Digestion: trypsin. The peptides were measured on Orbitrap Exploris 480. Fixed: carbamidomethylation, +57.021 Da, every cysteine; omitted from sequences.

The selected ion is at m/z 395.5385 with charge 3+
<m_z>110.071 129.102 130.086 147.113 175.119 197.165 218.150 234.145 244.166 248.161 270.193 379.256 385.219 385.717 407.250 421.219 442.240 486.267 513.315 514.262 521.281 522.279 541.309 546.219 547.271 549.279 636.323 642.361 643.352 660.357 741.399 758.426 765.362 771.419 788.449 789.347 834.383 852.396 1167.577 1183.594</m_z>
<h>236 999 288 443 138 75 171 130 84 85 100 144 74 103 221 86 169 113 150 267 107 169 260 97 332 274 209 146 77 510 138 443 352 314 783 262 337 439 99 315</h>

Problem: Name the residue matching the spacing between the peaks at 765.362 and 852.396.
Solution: Observed difference: 87.034. Matching residue: serine (S). Residue mass: 87.032.

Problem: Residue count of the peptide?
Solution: 10 residues in total.

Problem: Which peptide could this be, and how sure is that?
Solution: RIHDNESVSK (0.99)

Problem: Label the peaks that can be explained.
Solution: 147.11 y1, 234.15 y2, 270.19 b2, 407.25 b3, 522.28 b4, 636.32 b5, 765.36 b6, 852.40 b7, 129.10 y1-H2O, 130.09 y1-NH3, 834.38 b7-H2O, 379.26 a3, 110.07 imm H

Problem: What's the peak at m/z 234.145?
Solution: For m/z 234.145, the assignment is y2: the last 2 residues (SK), charge 1+.

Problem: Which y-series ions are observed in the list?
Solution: y1 and y2.